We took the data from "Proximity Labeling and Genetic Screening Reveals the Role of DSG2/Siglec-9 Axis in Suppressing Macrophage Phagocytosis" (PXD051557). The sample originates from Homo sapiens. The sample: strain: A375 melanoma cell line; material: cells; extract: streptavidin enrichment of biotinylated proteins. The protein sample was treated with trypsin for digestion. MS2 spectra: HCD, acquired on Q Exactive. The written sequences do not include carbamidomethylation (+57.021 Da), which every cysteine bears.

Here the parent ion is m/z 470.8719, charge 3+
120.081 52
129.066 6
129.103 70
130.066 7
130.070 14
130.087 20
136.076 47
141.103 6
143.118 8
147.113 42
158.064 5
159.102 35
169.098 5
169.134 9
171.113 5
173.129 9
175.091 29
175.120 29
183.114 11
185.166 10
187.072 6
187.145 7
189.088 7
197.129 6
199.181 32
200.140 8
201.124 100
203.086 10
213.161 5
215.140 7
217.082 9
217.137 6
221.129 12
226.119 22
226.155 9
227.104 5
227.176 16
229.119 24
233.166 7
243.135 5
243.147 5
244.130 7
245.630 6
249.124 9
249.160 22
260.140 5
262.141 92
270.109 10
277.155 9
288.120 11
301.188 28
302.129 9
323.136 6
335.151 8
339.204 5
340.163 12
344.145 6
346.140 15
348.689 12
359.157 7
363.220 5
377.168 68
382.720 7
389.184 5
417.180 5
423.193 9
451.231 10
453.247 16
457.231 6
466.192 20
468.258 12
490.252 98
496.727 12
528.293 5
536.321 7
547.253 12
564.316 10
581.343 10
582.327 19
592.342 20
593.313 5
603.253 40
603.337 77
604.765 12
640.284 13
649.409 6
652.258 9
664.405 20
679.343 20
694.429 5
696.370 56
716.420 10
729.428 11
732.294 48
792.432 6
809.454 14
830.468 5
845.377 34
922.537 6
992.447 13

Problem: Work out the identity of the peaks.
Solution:
120.08	Imm-F
732.29	y5
603.25	y4
845.38	y6
175.12	y1
175.09	a2
466.19	y3
992.45	y7
640.28	y10^2
547.25	y8^2
604.77	y9^2
496.73	y7^2
203.09	b2
423.19	y6^2
302.13	y4^2
335.15	y2

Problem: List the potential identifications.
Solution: MADTFLEHMCR
Reliability: almost certain, 99%

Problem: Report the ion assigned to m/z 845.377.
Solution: Peak m/z 845.377 -> y6: the last 6 residues (LEHMCR), charge 1+.

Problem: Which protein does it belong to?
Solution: Pyruvate kinase PKM (PKM, P14618), residues 22 to 32.

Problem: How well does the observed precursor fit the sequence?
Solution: Calculation gives m/z 470.8703, hence an error of +3.4 ppm.

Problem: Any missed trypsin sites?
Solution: Zero missed sites.